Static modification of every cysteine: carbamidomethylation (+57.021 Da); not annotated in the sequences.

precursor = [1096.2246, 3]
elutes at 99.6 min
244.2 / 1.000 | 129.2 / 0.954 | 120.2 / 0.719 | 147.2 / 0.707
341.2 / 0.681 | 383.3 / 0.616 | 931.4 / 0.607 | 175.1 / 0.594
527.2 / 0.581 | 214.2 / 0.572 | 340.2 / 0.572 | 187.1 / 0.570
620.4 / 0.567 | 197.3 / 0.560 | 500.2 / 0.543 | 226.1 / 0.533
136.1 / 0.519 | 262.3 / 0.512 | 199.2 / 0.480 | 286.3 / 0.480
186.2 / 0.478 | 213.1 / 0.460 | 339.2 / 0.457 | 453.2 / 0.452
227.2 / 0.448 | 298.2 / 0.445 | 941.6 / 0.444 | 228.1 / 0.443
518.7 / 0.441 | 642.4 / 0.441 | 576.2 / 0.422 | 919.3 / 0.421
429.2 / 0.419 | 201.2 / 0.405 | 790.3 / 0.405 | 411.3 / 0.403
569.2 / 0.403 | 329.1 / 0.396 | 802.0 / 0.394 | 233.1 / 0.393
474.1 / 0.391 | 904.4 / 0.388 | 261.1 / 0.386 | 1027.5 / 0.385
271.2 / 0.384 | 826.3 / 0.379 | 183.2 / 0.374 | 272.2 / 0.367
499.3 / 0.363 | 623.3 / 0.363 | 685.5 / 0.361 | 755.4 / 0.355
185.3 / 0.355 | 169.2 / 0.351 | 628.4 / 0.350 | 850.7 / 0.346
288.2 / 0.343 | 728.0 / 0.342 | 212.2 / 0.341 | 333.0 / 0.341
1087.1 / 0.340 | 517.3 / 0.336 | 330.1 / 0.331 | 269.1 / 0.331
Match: KDLGLDLADNTADVDKPLSDSLAEAVTGLSDK
Certainty: 90%
Chemical formula: C139H232N36O55
Monoisotopic mass: 3285.6464 Da
Precursor mass error: +1.7 ppm
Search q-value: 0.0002
Precursor neutral mass: 3285.652 Da
Residues whose order the peaks leave open: K1-D2, L3-D6, A8-D9, N10-K16, P17-V26, T27-S30
Peaks accounted for: 147.2 y1, 262.3 y2, 620.4 y6, 802.0 y16^2, 244.2 b2, 642.4 b6, 755.4 b7, 941.6 b9

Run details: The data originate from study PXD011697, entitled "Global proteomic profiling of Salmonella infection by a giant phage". Organism of origin: Salmonella phage SPN3US. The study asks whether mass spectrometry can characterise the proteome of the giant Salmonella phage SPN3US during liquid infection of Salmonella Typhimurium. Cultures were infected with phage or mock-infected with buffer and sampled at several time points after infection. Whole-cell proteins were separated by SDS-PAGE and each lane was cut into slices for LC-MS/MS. The sample: material: cells; medium: M9CA medium with glucose. Protein cleavage by trypsin. Instrument: Orbitrap Fusion Lumos. Low-resolution MS/MS; allow 0.5 m/z on fragment masses.